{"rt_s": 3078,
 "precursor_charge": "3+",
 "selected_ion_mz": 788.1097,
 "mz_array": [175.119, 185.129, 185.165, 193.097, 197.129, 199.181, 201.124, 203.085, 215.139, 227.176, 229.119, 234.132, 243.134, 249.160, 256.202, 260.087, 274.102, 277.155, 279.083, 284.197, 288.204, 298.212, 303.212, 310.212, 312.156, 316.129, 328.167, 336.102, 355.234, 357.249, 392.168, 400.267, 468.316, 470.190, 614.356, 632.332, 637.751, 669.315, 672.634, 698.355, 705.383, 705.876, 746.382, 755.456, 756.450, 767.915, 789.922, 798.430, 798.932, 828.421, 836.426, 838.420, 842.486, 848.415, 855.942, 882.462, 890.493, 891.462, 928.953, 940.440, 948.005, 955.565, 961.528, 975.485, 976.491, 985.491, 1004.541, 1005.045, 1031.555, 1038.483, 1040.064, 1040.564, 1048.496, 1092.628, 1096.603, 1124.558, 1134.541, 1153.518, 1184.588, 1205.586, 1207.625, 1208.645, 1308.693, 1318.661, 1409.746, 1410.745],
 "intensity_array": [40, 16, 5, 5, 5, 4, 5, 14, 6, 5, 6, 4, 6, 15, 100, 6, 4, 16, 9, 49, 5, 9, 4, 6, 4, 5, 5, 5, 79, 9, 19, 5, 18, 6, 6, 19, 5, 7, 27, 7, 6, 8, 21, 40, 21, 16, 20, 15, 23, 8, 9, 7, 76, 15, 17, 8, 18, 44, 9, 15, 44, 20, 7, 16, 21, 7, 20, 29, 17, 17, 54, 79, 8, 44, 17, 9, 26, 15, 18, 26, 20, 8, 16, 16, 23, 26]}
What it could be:
#1 [Carbamidomethyl]-ILAILADSVTTDHISPAGNIKR - 75%
#2 something unlisted - 25%
Measured neutral mass: 2361.307 Da
Fragment annotation: 175.119 (y(1)); 185.129 (LA internal); 199.181 (IL-CO internal); 201.124 (VT internal); 227.176 (IL internal); 256.202 (a(2)); 274.102 (ADS internal); 284.197 (b(2)); 298.212 (LAI internal); 303.212 (y(2)); 355.234 (b(3)); 468.316 (b(4)); 705.383 (y(13)++); 755.456 (y(7)); 789.922 (y(15)-NH3++); 798.430 (y(15)++); 798.932 (y(15)++ M+1); 842.486 (y(8)); 855.942 (y(16)++); 882.462 (y(17)-H2O++); 891.462 (y(17)++); 948.005 (y(18)++); 955.565 (y(9)); 1004.541 (y(19)++); 1005.045 (y(19)++ M+1); 1031.555 (y(20)-NH3++); 1040.064 (y(20)++); 1040.564 (y(20)++ M+1); 1092.628 (y(10)); 1096.603 (y(21)++); 1308.693 (y(12)); 1409.746 (y(13)); 1410.745 (y(13) M+1)

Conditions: Digestion was done with trypsin. Fragmentation by HCD; spectra measured on Q Exactive HF.